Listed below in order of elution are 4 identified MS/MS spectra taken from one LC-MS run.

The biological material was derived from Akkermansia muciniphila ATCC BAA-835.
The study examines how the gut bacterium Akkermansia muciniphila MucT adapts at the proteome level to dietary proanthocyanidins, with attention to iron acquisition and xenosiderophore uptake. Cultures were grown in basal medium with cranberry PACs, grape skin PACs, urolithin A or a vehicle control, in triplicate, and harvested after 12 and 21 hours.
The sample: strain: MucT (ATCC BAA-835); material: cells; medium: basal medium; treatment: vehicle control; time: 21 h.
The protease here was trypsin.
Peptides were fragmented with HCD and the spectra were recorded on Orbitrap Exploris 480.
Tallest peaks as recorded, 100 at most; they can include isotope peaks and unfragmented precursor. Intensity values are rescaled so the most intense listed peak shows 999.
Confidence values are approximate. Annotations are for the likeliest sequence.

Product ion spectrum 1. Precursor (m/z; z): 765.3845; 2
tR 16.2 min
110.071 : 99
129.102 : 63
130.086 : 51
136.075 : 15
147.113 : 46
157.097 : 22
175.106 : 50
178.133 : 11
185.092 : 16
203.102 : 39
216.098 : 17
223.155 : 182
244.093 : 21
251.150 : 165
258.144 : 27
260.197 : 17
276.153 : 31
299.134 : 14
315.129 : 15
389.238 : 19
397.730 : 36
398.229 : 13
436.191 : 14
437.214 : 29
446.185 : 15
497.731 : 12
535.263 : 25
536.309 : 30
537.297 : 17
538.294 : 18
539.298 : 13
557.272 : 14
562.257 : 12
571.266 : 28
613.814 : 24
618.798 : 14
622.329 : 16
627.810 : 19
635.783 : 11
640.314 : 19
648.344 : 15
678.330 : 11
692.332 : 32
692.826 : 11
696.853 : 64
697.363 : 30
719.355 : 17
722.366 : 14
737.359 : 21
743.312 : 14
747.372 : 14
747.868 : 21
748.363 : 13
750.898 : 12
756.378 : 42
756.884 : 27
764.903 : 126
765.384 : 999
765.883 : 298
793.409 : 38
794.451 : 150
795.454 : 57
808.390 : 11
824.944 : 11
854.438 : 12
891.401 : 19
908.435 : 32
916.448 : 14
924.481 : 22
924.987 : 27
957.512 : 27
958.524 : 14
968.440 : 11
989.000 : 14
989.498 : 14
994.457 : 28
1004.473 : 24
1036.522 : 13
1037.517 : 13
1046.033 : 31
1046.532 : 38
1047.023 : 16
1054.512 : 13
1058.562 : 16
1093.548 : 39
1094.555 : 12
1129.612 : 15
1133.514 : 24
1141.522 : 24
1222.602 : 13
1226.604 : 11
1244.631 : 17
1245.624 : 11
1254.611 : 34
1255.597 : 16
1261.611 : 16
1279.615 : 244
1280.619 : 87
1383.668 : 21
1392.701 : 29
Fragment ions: 147.113 = y1; 276.153 = y2; 389.238 = y3; 536.309 = y4; 722.366 = y6; 793.409 = y7; 908.435 = y8; 1036.522 = y9; 1093.548 = y10; 1222.602 = y11; 1279.615 = y12; 640.314 = y12++; 1392.701 = y13; 696.853 = y13++; 251.150 = b2; 437.214 = b4; 622.329 = b6; 737.359 = b7; 808.390 = b8; 994.457 = b10; 497.731 = b10++; 1141.522 = b11; 571.266 = b11++; 1254.611 = b12; 627.810 = b12++; 1383.668 = b13; 692.332 = b13++; 129.102 = y1-H2O; 130.086 = y1-NH3; 258.144 = y2-H2O; 891.401 = y8-NH3; 1261.611 = y12-H2O; 719.355 = b7-H2O; 562.257 = b11-H2O++; 618.798 = b12-H2O++; 223.155 = a2; 756.378 = prec-H2O++; 765.384 = prec++; 244.093 = internal GEG; 110.071 = H immonium; 756.884 = prec-H2O++ M+1; 765.883 = prec++ M+1; 1037.517 = y9 M+1; 1094.555 = y10 M+1; 1280.619 = y12 M+1
Match: HIGEGKDAGEFLEK (99%)
PTMs: none
Matched intensity: 70%
Protein match: Tryptophan synthase alpha chain (trpA, B2ULH0)

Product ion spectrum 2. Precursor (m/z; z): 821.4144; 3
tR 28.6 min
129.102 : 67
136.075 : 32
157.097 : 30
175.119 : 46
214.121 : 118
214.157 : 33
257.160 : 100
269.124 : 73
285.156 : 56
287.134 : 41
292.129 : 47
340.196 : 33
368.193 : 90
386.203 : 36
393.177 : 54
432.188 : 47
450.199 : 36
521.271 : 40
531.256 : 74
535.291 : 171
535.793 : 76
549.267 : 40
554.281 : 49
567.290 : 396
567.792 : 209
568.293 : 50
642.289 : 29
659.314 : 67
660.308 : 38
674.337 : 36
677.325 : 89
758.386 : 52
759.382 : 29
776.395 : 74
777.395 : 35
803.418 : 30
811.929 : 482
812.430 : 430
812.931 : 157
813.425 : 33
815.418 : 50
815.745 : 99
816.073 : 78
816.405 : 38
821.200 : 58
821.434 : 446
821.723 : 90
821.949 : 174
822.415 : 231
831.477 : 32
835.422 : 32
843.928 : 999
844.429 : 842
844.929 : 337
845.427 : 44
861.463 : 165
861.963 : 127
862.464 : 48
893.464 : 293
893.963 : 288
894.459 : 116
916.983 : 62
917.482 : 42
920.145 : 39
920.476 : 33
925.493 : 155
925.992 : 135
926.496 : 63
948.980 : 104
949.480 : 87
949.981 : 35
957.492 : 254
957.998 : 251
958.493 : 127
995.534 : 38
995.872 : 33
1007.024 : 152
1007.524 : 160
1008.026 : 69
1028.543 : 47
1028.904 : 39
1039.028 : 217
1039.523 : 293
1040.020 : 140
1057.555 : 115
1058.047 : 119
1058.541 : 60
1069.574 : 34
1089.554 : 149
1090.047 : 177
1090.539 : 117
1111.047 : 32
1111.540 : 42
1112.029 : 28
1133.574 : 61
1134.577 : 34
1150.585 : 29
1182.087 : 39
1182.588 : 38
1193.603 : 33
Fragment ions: 175.119 = y1; 1133.574 = y10; 567.290 = y10++; 674.337 = y12++; 843.928 = y15++; 893.464 = y16++; 957.492 = y17++; 1039.028 = y18++; 1089.554 = y19++; 1182.087 = y22++; 157.097 = b2; 214.121 = b3; 285.156 = b4; 386.203 = b5; 549.267 = b6; 677.325 = b7; 776.395 = b8; 1069.574 = y10-CH4SO; 535.291 = y10-CH4SO++; 811.929 = y15-CH4SO++; 835.422 = y15-NH3++; 861.463 = y16-CH4SO++; 925.493 = y17-CH4SO++; 948.980 = y17-NH3++; 1007.024 = y18-CH4SO++; 1057.555 = y19-CH4SO++; 368.193 = b5-H2O; 531.256 = b6-H2O; 659.314 = b7-H2O; 758.386 = b8-H2O; 129.102 = a2; 257.160 = a4; 521.271 = a6; 815.418 = prec-H2O+++; 815.745 = prec-NH3+++; 287.134 = internal GGAT; 292.129 = internal YQ; 393.177 = internal TYQ; 554.281 = internal PLEVD; 136.075 = Y immonium; 535.793 = y10-CH4SO++ M+1; 567.792 = y10++ M+1; 568.293 = y10++ M+2; 759.382 = b8-H2O M+1; 777.395 = b8 M+1; 812.430 = y15-CH4SO++ M+1; 812.931 = y15-CH4SO++ M+2; 816.073 = prec-NH3+++ M+1; 816.405 = prec-NH3+++ M+2; 844.429 = y15++ M+1; 844.929 = y15++ M+2; 845.427 = y15++ M+3; 861.963 = y16-CH4SO++ M+1; 862.464 = y16-CH4SO++ M+2; 893.963 = y16++ M+1; 894.459 = y16++ M+2; 925.992 = y17-CH4SO++ M+1; 926.496 = y17-CH4SO++ M+2; 949.480 = y17-NH3++ M+1; 949.981 = y17-NH3++ M+2; 957.998 = y17++ M+1; 958.493 = y17++ M+2; 1007.524 = y18-CH4SO++ M+1; 1008.026 = y18-CH4SO++ M+2; 1039.523 = y18++ M+1; 1040.020 = y18++ M+2; 1090.047 = y19++ M+1; 1134.577 = y10 M+1; 1182.588 = y22++ M+1
Match: VGGATYQVPLEVDPARSESLAM[+15.9949]R (99%)
PTMs: oxidation on M22
Matched intensity: 82%
Protein match: Small ribosomal subunit protein uS7 (rpsG, B2UMU3)

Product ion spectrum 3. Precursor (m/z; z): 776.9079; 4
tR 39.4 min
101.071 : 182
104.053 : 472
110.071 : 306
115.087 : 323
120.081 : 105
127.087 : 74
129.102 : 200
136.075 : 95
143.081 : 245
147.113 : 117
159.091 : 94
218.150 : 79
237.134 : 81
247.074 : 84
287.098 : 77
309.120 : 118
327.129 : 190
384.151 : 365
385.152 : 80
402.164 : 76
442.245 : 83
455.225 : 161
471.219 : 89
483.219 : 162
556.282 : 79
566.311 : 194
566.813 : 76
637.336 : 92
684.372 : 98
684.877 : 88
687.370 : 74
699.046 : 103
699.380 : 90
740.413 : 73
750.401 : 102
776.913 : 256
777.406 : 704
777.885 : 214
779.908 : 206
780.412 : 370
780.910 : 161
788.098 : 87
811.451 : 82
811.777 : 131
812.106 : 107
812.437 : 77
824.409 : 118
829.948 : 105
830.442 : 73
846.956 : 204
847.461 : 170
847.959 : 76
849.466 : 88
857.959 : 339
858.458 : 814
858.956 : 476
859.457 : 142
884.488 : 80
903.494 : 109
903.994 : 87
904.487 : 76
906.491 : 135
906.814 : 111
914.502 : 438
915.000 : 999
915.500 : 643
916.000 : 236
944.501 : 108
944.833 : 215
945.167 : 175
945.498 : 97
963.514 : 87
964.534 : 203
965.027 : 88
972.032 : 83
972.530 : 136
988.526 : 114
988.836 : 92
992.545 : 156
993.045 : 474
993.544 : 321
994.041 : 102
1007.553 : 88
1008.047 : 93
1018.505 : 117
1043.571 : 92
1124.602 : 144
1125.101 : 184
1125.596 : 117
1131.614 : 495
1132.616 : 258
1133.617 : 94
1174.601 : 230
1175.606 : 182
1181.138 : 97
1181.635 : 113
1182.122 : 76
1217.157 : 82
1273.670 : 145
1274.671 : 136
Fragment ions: 147.113 = y1; 218.150 = y2; 963.514 = y9; 1131.614 = y11; 566.311 = y11++; 684.372 = y13++; 846.956 = y16++; 903.494 = y17++; 972.032 = y18++; 1007.553 = y19++; 1124.602 = y21++; 1181.138 = y22++; 811.451 = y23+++; 944.501 = y27+++; 143.081 = b2; 129.102 = y1-H2O; 115.087 = a2; 287.098 = internal DGN; 104.053 = M immonium; 110.071 = H immonium; 136.075 = Y immonium; 566.813 = y11++ M+1; 684.877 = y13++ M+1; 847.461 = y16++ M+1; 847.959 = y16++ M+2; 903.994 = y17++ M+1; 944.833 = y27+++ M+1; 945.167 = y27+++ M+2; 945.498 = y27+++ M+3; 972.530 = y18++ M+1; 1008.047 = y19++ M+1; 1125.101 = y21++ M+1; 1125.596 = y21++ M+2; 1132.616 = y11 M+1; 1133.617 = y11 M+2; 1181.635 = y22++ M+1
Match: AAMDGNLAIYAAHLPLDVHPAYGNNALLAK (99%)
PTMs: none
Matched intensity: 31%
Protein match: GTP cyclohydrolase 1 type 2 homolog (Amuc_0007, B2UL65)
Another precursor seems to contribute: ESQGVLGVWVVGVNAANRDMVK/3 at m/z 776.74, with 402.164 = b4; 1018.505 = y9; 1174.601 = y11; 1273.670 = y12

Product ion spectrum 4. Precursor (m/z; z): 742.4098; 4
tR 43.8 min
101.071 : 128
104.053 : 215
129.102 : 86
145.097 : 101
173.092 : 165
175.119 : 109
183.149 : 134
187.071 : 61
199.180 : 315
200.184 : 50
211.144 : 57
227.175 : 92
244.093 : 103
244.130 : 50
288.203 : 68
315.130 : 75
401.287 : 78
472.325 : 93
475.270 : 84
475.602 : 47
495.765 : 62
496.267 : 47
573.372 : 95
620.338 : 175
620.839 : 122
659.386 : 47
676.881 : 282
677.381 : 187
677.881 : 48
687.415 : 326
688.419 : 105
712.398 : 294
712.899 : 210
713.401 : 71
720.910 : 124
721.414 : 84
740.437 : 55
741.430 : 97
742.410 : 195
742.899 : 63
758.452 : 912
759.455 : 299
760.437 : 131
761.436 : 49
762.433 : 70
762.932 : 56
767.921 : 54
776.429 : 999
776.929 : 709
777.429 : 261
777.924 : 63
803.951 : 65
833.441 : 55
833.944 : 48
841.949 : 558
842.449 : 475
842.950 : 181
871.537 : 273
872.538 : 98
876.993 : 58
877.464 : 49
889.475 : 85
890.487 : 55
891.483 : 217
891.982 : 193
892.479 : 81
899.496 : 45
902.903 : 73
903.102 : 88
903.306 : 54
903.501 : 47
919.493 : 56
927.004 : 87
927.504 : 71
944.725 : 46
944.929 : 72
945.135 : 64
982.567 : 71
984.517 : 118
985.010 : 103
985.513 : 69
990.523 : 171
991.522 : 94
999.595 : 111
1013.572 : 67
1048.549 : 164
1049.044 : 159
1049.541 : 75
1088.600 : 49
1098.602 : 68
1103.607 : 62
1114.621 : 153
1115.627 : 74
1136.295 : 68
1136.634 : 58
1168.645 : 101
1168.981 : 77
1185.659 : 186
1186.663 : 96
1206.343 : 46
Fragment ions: 175.119 = y1; 288.203 = y2; 401.287 = y3; 472.325 = y4; 573.372 = y5; 687.415 = y6; 758.452 = y7; 871.537 = y8; 999.595 = y9; 1114.621 = y10; 1185.659 = y11; 1013.572 = b9; 620.338 = b11++; 676.881 = b12++; 712.398 = b13++; 475.270 = b13+++; 776.429 = b14++; 841.949 = b15++; 891.483 = b16++; 927.004 = b17++; 984.517 = b18++; 1048.549 = b19++; 740.437 = y7-H2O; 982.567 = y9-NH3; 767.921 = b14-NH3++; 833.441 = b15-NH3++; 742.410 = prec++++; 145.097 = internal TA-CO; 173.092 = internal TA; 187.071 = internal AD; 199.180 = internal LL-CO; 227.175 = internal LL; 244.093 = internal EN; 315.130 = internal ADQ; 101.071 = Q immonium; 104.053 = M immonium; 200.184 = internal LL-CO M+1; 475.602 = b13+++ M+1; 620.839 = b11++ M+1; 677.381 = b12++ M+1; 677.881 = b12++ M+2; 688.419 = y6 M+1; 712.899 = b13++ M+1; 713.401 = b13++ M+2; 759.455 = y7 M+1; 776.929 = b14++ M+1; 777.429 = b14++ M+2; 777.924 = b14++ M+3; 833.944 = b15-NH3++ M+1; 842.449 = b15++ M+1; 842.950 = b15++ M+2; 872.538 = y8 M+1; 891.982 = b16++ M+1; 892.479 = b16++ M+2; 927.504 = b17++ M+1; 1049.044 = b19++ M+1; 1049.541 = b19++ M+2; 1115.627 = y10 M+1; 1186.663 = y11 M+1
Match: KLSALRTENPELAQMVADQIANTALLR (99%)
PTMs: none
Matched intensity: 78%
Protein match: Chaperone protein HtpG (htpG, B2UP42)